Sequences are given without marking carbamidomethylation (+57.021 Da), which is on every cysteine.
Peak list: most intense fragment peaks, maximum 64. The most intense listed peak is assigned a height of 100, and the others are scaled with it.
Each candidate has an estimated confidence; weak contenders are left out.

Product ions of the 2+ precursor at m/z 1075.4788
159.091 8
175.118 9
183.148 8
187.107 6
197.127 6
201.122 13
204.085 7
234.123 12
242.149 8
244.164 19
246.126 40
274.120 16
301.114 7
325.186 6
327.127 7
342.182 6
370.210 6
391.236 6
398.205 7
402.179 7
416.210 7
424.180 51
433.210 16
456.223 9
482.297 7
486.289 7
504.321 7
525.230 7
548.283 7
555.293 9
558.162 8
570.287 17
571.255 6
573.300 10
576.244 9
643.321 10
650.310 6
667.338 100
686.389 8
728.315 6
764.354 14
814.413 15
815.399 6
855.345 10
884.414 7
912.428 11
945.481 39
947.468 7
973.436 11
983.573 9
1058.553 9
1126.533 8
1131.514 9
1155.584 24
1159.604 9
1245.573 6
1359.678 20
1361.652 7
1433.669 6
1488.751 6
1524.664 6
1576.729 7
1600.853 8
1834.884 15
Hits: {"CIQGDNCFPIMFPPNDPK": 0.99}
Elemental formula: C94H140N24O28S3; Monoisotopic mass: 2148.9431 Da; Precursor mass error: -0.0 ppm; Matched intensity: 44%; Bonds covered: 8 of 17; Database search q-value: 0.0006; Protein match: Lactoperoxidase (LPO, P22079); Position in protein: 250-267; Protein's organism: Homo sapiens; Residues the ladder does not order: C1-I2, G4-D5, N6-F8, P9-M11, P14-D16, P17-K18
Assignments:
- y2+, 244.164
- a2+, 246.126
- b2+, 274.120
- internal-QGD, 301.114
- internal-PND, 327.127
- internal-PIM, 342.182
- b3+, 402.179
- internal-PPND, 424.180
- internal-FPPN, 456.223
- y5+, 570.287
- y11-NH3++, 643.321
- y6-NH3+, 650.310
- y6+, 667.338
- y7+, 814.413
- y10+, 1155.584
- y13+, 1576.729

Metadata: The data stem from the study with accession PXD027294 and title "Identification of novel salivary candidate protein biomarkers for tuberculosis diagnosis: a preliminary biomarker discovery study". The sample material stems from Homo sapiens. Sample conditions: material: saliva. Cleavage enzyme: trypsin. Recorded with HCD fragmentation (instrument: Q Exactive).